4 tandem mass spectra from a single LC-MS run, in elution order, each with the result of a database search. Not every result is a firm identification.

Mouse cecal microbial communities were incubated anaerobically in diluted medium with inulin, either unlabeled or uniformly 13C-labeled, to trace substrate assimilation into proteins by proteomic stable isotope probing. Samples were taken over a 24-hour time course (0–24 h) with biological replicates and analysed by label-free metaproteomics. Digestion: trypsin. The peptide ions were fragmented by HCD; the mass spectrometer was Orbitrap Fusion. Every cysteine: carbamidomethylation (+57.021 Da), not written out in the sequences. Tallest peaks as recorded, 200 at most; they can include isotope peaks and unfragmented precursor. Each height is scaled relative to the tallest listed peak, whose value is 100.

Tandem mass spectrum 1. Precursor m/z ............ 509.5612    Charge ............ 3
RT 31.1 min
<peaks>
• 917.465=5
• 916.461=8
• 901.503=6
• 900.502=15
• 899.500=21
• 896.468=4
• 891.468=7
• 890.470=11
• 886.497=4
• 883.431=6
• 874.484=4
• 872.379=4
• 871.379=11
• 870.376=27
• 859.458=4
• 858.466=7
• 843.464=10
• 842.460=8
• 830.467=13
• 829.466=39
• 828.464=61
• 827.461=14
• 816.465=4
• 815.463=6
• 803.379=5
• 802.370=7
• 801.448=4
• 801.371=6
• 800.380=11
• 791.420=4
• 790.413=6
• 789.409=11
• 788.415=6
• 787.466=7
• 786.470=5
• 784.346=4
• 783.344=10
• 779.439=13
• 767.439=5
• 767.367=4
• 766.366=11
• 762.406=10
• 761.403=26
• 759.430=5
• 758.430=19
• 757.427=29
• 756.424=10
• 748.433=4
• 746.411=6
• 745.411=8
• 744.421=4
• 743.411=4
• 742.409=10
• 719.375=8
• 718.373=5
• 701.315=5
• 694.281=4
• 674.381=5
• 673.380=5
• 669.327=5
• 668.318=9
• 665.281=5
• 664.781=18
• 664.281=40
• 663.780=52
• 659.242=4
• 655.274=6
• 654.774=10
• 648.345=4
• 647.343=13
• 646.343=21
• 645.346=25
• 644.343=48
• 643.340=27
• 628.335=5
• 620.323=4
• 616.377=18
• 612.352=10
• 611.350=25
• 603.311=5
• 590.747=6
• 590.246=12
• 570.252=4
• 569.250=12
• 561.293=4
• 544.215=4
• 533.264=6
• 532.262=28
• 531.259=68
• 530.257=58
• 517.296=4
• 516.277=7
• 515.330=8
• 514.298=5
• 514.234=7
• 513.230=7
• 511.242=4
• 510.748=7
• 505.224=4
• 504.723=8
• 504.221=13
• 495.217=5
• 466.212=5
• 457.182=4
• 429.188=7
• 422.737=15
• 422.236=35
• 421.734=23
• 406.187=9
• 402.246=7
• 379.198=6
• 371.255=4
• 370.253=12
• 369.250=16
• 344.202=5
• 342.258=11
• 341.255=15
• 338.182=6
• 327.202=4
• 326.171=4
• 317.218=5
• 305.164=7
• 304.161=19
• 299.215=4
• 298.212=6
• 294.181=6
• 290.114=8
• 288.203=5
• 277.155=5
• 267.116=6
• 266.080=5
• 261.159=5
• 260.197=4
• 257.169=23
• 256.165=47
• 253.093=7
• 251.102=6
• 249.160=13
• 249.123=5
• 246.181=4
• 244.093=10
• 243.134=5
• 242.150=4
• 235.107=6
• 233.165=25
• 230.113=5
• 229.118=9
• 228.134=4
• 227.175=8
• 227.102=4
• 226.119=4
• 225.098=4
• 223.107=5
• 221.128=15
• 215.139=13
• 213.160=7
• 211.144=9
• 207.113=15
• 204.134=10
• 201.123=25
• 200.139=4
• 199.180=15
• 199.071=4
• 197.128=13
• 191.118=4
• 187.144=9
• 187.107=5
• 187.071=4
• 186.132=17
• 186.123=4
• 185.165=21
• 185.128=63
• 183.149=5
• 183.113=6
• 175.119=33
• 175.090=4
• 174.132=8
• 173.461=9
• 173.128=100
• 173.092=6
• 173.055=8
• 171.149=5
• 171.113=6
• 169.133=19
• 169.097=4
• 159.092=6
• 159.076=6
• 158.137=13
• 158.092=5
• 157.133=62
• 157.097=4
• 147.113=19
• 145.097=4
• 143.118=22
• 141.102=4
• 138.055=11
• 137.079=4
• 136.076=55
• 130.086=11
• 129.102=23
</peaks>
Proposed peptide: SIFGDHSDVYACR - high
Modified residues: only the fixed ones; Precursor mass error: -0.1 ppm; Share of listed intensity explained: 21%; Neutral mass: 1525.662 Da; Termini: one end was not made by the enzyme; Residues whose order the peaks leave open: S1-I2, G4-D5, A11-C12
Fragment matches: 173.128 -> a2+, 136.076 -> imm Y, 663.780 -> y11++, 664.281 -> y11++ 13C, 175.119 -> y1+, 870.376 -> y7+, 201.123 -> b2+, 664.781 -> y11++ 13C2, 504.221 -> y8++, 590.246 -> y10++, 569.250 -> y4+, 871.379 -> y7+ 13C, 783.344 -> y6+, 654.774 -> y11-H2O++, 668.318 -> y5+, 406.187 -> y3+, 174.132 -> a2+ 13C, 504.723 -> y8++ 13C, 590.747 -> y10++ 13C, 655.274 -> y11-H2O++ 13C, 183.113 -> b2-H2O+, 665.281 -> y11++ 13C3, 669.327 -> y5+ 13C, 158.092 -> y1-NH3+, 495.217 -> y8-H2O++, 457.182 -> int. FGDH, 784.346 -> y6+ 13C, 137.079 -> imm Y 13C, 570.252 -> y4+ 13C, 505.224 -> y8++ 13C2, 872.379 -> y7+ 13C2

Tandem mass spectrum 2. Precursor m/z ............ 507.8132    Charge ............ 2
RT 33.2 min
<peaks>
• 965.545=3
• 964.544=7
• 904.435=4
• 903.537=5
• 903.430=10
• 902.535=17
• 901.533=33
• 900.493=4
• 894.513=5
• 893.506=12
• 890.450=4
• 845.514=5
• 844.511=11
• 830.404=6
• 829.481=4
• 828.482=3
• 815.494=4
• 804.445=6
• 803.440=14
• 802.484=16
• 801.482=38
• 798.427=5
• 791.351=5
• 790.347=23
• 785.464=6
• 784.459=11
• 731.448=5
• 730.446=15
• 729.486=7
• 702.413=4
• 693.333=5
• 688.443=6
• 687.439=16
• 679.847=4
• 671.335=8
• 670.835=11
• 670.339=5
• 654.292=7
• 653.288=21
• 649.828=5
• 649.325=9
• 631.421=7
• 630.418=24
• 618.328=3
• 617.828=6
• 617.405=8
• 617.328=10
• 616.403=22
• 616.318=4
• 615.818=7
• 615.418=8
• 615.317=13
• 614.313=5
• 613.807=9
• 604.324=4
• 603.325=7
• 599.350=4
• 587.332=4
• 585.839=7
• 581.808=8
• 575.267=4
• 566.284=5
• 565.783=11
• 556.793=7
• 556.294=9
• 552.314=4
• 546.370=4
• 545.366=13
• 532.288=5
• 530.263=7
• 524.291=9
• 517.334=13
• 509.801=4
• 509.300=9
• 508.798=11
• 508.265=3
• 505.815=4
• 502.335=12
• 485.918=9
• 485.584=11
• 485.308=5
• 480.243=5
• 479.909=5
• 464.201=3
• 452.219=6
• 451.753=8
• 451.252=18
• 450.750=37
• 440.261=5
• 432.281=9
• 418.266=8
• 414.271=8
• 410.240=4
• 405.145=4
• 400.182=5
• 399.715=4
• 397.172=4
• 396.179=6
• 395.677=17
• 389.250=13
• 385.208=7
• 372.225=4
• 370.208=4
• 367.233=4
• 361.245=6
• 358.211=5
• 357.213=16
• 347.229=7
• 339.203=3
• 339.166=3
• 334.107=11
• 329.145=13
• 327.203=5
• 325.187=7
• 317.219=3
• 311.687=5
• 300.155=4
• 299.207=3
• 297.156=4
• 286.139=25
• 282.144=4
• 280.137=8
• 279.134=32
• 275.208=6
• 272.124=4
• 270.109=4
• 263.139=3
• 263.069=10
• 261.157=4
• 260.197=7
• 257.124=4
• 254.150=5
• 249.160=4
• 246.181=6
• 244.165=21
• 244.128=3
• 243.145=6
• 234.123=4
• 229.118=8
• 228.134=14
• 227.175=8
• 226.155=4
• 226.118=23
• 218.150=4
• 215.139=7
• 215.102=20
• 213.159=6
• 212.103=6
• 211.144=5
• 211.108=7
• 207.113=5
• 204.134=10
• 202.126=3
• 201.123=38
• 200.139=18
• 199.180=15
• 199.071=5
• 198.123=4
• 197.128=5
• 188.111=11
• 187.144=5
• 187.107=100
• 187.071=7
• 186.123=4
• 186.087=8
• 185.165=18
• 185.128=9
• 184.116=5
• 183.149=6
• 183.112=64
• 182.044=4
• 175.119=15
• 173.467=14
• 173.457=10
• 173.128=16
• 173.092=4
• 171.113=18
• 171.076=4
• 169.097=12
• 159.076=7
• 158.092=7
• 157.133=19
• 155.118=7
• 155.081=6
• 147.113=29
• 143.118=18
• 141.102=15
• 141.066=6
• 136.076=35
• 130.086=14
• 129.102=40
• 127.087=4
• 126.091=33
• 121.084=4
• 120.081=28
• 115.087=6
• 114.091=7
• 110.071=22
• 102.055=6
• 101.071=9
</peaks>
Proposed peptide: IGDVIVATVK - fairly high
Modified residues: none; Precursor mass error: -0.2 ppm; Share of listed intensity explained: 15%; Neutral mass: 1013.612 Da; Termini: one end was not made by the enzyme; Residues whose order the peaks leave open: none
Fragment matches: 129.102 -> y1-H2O+, 901.533 -> y9+, 147.113 -> y1+, 286.139 -> b3+, 630.418 -> y6+, 171.113 -> b2+, 143.118 -> a2+, 902.535 -> y9+ 13C, 357.213 -> a4+, 130.086 -> y1-NH3+, 517.334 -> y5+, 844.511 -> y8+, 418.266 -> y4+, 729.486 -> y7+, 385.208 -> b4+, 631.421 -> y6+ 13C, 347.229 -> y3+, 246.181 -> y2+, 845.514 -> y8+ 13C, 903.537 -> y9+ 13C2

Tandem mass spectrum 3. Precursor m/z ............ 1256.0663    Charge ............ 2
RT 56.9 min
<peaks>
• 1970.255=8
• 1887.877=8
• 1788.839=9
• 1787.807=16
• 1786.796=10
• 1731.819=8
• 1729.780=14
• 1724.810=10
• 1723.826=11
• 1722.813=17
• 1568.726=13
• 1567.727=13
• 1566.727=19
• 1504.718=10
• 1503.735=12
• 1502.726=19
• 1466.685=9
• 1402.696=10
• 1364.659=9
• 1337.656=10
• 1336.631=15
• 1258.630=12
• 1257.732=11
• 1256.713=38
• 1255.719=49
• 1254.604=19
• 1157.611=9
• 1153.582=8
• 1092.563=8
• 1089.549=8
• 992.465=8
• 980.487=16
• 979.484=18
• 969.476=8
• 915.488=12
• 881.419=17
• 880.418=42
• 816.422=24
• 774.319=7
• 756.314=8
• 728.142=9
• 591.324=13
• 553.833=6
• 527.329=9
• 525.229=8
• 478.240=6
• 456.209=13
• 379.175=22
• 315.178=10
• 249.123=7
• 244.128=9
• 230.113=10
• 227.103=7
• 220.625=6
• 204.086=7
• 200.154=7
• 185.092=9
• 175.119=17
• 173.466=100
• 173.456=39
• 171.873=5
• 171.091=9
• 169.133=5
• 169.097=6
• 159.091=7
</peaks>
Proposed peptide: ASATESYGYNEDEIVSSDIVGM(+15.99)R via the M+2 peak - fairly high
Modified residues: oxidation on M22; Share of listed intensity explained: 27%; Neutral mass: 2510.118 Da (M+2 peak); Residues whose order the peaks leave open: A1-A3, T4-E11, D12-E13, S16-D18, G21-M22
Fragment matches: 880.418 -> y8+, 816.422 -> y8-CH4SO+, 379.175 -> y3+, 979.484 -> y9+, 175.119 -> y1+, 881.419 -> y8+ 13C, 980.487 -> y9+ 13C, 1336.631 -> y12+, 591.324 -> y5+, 915.488 -> y9-CH4SO+, 315.178 -> y3-CH4SO+, 230.113 -> b3+, 527.329 -> y5-CH4SO+, 1157.611 -> y11-CH4SO+, 1092.563 -> y10+, 478.240 -> y4+

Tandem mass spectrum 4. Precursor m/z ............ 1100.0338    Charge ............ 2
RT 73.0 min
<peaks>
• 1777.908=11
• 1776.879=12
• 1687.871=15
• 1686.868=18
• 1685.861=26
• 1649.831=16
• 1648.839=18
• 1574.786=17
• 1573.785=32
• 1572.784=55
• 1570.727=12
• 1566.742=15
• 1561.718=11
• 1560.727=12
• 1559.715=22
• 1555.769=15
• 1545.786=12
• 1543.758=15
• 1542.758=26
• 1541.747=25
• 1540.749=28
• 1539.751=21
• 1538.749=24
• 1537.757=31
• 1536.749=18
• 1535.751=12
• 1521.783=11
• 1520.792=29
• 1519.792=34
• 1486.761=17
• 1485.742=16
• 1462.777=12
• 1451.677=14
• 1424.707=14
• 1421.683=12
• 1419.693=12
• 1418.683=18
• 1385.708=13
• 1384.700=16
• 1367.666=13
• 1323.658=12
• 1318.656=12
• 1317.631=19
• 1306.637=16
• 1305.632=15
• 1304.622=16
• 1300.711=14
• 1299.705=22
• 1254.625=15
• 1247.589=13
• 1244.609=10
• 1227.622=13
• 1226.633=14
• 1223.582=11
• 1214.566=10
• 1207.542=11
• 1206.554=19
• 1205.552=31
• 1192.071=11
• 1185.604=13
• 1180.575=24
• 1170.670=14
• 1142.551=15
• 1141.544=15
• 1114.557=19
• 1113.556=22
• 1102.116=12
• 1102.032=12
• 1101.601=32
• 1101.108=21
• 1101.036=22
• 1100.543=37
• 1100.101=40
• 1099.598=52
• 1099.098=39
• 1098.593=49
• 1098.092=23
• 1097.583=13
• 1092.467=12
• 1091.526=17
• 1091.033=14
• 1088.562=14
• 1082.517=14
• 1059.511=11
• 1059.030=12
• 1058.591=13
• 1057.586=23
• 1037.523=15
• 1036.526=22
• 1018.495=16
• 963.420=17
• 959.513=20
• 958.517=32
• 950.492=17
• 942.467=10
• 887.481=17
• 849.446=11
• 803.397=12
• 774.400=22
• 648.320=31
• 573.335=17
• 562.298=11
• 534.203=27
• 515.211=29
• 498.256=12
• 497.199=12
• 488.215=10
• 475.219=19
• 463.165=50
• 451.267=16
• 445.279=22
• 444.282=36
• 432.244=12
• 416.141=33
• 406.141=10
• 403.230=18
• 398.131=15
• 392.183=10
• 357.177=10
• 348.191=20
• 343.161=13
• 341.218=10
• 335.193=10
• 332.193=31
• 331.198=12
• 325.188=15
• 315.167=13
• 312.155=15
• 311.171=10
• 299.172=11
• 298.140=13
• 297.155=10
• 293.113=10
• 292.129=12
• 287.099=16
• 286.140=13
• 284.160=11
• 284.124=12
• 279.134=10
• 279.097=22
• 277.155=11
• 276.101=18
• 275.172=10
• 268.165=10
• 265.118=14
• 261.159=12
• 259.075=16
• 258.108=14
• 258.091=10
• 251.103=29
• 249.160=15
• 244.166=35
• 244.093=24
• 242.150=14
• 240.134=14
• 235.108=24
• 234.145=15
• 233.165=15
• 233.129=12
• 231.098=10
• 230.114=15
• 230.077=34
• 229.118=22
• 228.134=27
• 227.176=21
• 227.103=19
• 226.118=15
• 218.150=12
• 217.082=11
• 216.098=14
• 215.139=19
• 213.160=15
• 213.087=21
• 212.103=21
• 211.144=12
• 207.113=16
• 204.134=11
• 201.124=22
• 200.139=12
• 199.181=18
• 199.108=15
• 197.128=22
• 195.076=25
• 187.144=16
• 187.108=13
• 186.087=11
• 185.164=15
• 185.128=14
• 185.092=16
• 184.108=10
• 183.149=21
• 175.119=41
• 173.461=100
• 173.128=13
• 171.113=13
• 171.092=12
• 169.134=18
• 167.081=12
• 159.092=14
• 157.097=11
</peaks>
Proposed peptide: unidentified
Neutral mass: 2198.053 Da